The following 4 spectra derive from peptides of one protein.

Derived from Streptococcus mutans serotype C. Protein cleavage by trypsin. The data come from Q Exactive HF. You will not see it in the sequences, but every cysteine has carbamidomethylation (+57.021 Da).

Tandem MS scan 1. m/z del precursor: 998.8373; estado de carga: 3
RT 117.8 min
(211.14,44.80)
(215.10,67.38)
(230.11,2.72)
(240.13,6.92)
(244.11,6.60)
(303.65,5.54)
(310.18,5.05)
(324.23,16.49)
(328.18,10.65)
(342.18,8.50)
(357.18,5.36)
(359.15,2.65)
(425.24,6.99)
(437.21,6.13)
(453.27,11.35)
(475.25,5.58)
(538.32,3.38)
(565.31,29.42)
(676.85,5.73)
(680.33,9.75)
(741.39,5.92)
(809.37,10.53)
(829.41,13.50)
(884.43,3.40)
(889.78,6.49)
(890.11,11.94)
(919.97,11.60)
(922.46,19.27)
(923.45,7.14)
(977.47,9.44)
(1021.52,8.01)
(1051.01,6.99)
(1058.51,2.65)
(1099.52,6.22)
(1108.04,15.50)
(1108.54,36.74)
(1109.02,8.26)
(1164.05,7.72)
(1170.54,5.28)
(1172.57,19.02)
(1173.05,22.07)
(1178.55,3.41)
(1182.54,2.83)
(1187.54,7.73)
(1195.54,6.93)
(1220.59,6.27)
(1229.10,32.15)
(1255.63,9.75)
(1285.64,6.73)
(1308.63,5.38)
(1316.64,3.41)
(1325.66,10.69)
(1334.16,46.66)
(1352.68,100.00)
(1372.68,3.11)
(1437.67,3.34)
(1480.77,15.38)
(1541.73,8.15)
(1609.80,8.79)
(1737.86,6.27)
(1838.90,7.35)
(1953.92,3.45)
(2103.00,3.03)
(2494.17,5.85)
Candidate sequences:
1. DVLPIIENFDTQEKPFSVLEDKFDR (confidence 0.99)
Assignments: 1352.68 is y11, 215.10 is b2, 1334.16 is y22++, 211.14 is int LP, 1108.54 is y18++ isotope, 1229.10 is y20++, 565.31 is y4, 922.46 is y7, 1172.57 is y19++, 324.23 is int LPI, 1108.04 is y18++, 1480.77 is y12, 890.11 is y22+++ isotope, 919.97 is y15++, 453.27 is int PIIE, 1325.66 is y22-NH3++, 328.18 is b3, 809.37 is y6, 680.33 is y5, 1255.63 is y10, 977.47 is y16++, 1609.80 is y13, 1021.52 is y8, 1164.05 is y19-NH3++, 1838.90 is y15, 425.24 is b4, 1051.01 is y17++, 1285.64 is y21++, 889.78 is y22+++, 1737.86 is y14, 1220.59 is y20-NH3++, 1099.52 is y18-NH3++, 437.21 is y3, 676.85 is y11++, 357.18 is int IEN, 310.18 is b3-H2O, 1953.92 is y16, 538.32 is b5, 230.11 is int TQ, 359.15 is int TQE

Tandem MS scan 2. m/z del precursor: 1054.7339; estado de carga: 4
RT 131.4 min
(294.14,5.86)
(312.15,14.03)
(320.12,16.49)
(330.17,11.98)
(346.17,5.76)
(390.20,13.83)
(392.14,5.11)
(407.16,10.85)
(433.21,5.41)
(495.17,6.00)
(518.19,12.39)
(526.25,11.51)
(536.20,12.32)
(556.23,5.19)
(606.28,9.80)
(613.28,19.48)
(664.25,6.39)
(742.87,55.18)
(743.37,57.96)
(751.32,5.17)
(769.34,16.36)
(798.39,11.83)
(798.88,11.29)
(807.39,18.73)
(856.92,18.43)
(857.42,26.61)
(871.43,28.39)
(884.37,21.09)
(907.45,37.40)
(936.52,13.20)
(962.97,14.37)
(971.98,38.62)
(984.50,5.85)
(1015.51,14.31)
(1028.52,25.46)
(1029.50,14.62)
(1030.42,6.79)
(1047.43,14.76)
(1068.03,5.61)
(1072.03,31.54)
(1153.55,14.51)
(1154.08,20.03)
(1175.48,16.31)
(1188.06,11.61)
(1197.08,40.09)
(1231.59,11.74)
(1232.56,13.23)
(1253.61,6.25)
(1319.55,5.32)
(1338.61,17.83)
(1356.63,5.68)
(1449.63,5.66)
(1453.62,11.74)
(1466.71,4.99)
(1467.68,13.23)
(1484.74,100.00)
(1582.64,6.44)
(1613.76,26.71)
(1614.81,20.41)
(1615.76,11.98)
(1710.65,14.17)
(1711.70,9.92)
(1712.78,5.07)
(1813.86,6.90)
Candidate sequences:
1. LFETDYDYQGSFDEISYSLETVEPGVTDRFVSSYEK (confidence 0.99)
Assignments: 1484.74 is y13, 743.37 is y13++ isotope, 742.87 is y13++, 1197.08 is y21++, 971.98 is y17++, 907.45 is y16++, 1072.03 is y19++, 1613.76 is y14, 857.42 is y15++ isotope, 1028.52 is y18++, 884.37 is b7, 613.28 is y5, 807.39 is y14++, 856.92 is y15++, 769.34 is b6, 1175.48 is b9, 1047.43 is b8, 1153.55 is y20++, 962.97 is y17-H2O++, 1015.51 is y8, 312.15 is int EIS-H2O, 390.20 is b3, 330.17 is int EIS, 798.39 is y21+++, 1231.59 is y10, 1188.06 is y21-H2O++, 526.25 is y4, 798.88 is y14-NH3++, 407.16 is int DYQ, 606.28 is b5, 1253.61 is y22++, 495.17 is int TDYD, 1319.55 is b11, 751.32 is b6-H2O, 392.14 is int FDE, 1466.71 is y13-H2O

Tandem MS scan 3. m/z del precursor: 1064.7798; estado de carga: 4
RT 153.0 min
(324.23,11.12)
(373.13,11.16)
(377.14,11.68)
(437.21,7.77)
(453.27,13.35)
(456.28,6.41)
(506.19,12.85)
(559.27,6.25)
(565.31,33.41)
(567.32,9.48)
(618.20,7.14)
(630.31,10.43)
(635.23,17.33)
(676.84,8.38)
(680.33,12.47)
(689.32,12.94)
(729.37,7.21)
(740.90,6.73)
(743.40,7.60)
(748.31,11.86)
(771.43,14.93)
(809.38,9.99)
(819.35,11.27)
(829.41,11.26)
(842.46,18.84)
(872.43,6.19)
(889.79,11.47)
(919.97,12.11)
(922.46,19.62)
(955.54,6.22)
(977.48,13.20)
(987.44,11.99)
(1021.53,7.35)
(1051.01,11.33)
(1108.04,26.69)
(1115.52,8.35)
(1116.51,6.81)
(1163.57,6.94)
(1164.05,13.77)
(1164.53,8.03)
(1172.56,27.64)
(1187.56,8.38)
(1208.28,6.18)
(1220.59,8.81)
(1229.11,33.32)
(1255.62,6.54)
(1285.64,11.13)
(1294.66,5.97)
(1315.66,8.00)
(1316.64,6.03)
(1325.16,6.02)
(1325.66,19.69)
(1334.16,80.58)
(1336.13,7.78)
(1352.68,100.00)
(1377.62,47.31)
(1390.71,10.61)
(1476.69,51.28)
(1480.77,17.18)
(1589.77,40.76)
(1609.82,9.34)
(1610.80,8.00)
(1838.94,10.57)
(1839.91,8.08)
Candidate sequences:
1. DFNEEIASVEKDVLPIIENFDTQEKPFSVLEDKFDR (confidence 0.99)
Assignments: 1352.68 is y11, 1334.16 is y22++, 1476.69 is b13, 1377.62 is b12, 1589.77 is b14, 565.31 is y4, 1229.11 is y20++, 1172.56 is y19++, 1108.04 is y18++, 1325.66 is y22-NH3++, 922.46 is y7, 635.23 is b5, 1480.77 is y12, 1164.05 is y19-NH3++, 453.27 is int PIIE, 977.48 is y16++, 689.32 is b12++, 506.19 is b4, 680.33 is y5, 919.97 is y15++, 987.44 is b9-H2O, 748.31 is b6, 377.14 is b3, 889.79 is y22+++, 1051.01 is y17++, 819.35 is b7, 1285.64 is y21++, 324.23 is int LPI, 1390.71 is y23++, 1838.94 is y15, 809.38 is y6, 567.32 is int PIIEN, 1609.82 is y13, 1220.59 is y20-NH3++, 676.84 is y11++, 437.21 is y3, 1021.53 is y8, 618.20 is b5-NH3, 740.90 is y12++, 456.28 is int KDVL, 1325.16 is y22-H2O++

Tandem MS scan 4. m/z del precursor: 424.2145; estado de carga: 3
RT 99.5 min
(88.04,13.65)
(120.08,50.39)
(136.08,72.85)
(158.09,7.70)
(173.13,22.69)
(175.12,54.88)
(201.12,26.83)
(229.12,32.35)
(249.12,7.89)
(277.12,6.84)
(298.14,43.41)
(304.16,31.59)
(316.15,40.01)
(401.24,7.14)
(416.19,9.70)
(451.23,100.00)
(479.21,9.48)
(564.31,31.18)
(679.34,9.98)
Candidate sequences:
1. IDSLYDIFER (confidence 0.99)
Assignments: 451.23 is y3, 136.08 is imm(Y), 175.12 is y1, 120.08 is imm(F), 298.14 is b3-H2O, 316.15 is b3, 229.12 is b2, 304.16 is y2, 564.31 is y4, 201.12 is a2, 88.04 is imm(D), 679.34 is y5, 479.21 is int DSLY, 249.12 is int FE-CO, 158.09 is y1-NH3, 277.12 is int FE

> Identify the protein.
Septation ring formation regulator EzrA (ezrA, Q8DTQ3).

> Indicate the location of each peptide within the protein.
IDSLYDIFER (294-303), DFNEEIASVEKDVLPIIENFDTQEKPFSVLEDKFDR (355-390), DVLPIIENFDTQEKPFSVLEDKFDR (366-390), LFETDYDYQGSFDEISYSLETVEPGVTDRFVSSYEK (532-567).

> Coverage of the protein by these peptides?
The protein has 574 residues and they cover 82 of them (14%).